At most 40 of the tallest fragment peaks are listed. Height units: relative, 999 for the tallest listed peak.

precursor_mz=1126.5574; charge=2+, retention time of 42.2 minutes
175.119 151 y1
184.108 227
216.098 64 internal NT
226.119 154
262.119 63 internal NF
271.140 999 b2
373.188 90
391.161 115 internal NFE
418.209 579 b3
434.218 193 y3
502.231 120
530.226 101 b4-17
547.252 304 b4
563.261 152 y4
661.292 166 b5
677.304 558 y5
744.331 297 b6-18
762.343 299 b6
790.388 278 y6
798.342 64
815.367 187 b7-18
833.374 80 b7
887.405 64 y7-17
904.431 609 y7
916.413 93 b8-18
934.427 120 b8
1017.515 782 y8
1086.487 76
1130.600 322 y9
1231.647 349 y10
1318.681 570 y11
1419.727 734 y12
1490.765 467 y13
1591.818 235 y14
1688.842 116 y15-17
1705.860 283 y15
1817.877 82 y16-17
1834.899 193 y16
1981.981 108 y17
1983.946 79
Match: [Carbamidomethyl]-VNFENTATSTILNINEC[Carbamidomethyl]VR, medium

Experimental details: The material is from Sus scrofa domesticus. Enzymatic digestion was performed using trypsin. The measurements used Q Exactive HF as the mass spectrometer and HCD for fragmentation.